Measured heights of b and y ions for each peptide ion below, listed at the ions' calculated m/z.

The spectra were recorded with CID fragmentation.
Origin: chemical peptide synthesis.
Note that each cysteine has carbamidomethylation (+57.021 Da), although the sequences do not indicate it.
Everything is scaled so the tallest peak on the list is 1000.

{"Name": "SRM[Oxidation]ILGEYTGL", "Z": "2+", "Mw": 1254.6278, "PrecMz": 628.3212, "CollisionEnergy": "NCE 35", "m_z": [189.123, 244.140, 290.171, 391.176, 453.234, 483.739, 504.260, 534.263, 562.774, 582.277, 584.805, 617.344, 639.298, 674.365, 752.383, 803.408, 865.467, 966.471, 1012.502, 1067.519, 1124.541], "y": [70, 60, 310, 20, 550, 130, 360, 560, 1000, 210, 200, 890, 170, 150, 270, 710, 20, 470, 30, 330, 60], "assignment": ["y2", "b2", "y3", "b3", "y4", "b8 2+", "b4", "b9 2+", "b10 2+", "y5", "y10 2+", "b5", "y6", "b6", "y7", "b7", "y8", "b8", "y9", "b9", "b10"]}

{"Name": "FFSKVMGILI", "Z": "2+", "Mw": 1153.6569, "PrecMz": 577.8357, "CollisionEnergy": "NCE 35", "m_z": [245.186, 295.144, 358.270, 382.176, 387.251, 399.204, 415.292, 430.767, 455.746, 504.302, 510.271, 512.288, 546.332, 609.340, 645.400, 740.380, 773.495, 797.401, 860.527, 910.486, 1007.596, 1023.570], "y": [430, 230, 40, 40, 10, 20, 170, 20, 120, 20, 120, 1000, 190, 170, 10, 340, 50, 50, 610, 970, 50, 300], "assignment": ["y2", "b2", "y3", "b3", "y7 2+", "b7 2+", "y4", "y8 2+", "b8 2+", "y9 2+", "b4", "b9 2+", "y5", "b5", "y6", "b6", "y7", "b7", "y8", "b8", "y9", "b9"]}

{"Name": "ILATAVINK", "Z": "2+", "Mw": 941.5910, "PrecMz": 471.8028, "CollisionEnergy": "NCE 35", "m_z": [227.175, 261.156, 298.213, 358.719, 374.240, 399.260, 415.261, 544.345, 569.366, 645.393, 682.450, 716.430, 796.493, 829.514], "y": [370, 40, 80, 20, 50, 40, 20, 90, 40, 180, 20, 1000, 20, 50], "assignment": ["b2", "y2", "b3", "y7 2+", "y3", "b4", "y8 2+", "y5", "b6", "y6", "b7", "y7", "b8", "y8"]}